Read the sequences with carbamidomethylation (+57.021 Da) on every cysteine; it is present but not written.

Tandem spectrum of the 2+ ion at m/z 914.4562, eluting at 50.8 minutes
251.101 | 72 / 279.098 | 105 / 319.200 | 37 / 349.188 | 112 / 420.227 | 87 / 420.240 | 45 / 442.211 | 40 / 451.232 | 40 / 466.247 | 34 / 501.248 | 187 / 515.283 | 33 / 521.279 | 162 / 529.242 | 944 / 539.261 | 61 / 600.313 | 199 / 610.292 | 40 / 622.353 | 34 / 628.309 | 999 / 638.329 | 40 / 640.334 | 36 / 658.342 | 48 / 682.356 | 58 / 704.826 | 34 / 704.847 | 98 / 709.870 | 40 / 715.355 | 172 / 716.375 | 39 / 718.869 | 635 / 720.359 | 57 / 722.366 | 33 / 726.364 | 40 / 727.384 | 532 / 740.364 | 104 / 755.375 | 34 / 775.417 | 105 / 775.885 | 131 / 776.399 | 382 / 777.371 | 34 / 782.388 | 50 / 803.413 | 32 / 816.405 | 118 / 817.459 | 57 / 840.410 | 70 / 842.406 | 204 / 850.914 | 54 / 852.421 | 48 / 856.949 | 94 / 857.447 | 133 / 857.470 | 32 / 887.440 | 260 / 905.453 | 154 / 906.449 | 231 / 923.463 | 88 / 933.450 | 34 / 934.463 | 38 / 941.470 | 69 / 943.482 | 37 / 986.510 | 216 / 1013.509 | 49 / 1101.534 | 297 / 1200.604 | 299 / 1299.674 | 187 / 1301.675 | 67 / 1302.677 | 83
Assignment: DYLHVVDVATGHTAAMK - 0.99
Modified residues: none
Elemental formula: C80H126N22O25S
Calculated monoisotopic mass: 1826.8985 Da
Neutral mass: 1826.898 Da
Peaks accounted for:
* 349.188 = y3
* 420.227 = y4
* 521.279 = y5
* 658.342 = y6
* 715.355 = y7
* 816.405 = y8
* 887.440 = y9
* 986.510 = y10
* 1101.534 = y11
* 1200.604 = y12
* 1299.674 = y13
* 718.869 = y14++
* 775.417 = y15++
* 856.949 = y16++
* 279.098 = b2
* 529.242 = b4
* 628.309 = b5
* 727.384 = b6
* 842.406 = b7
* 941.470 = b8
* 704.847 = b13++
* 740.364 = b14++
* 775.885 = b15++
* 709.870 = y14-H2O++
* 923.463 = b8-H2O
* 251.101 = a2
* 501.248 = a4
* 600.313 = a5
* 905.453 = p-H2O++
* 451.232 = int(HVVD)
* 857.447 = y16++ iso1

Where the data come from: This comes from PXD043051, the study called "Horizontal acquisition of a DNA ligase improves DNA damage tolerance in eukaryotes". The sample is from Adineta vaga. Proteins were subjected to digestion with trypsin. The mass spectrometer was timsTOF Pro.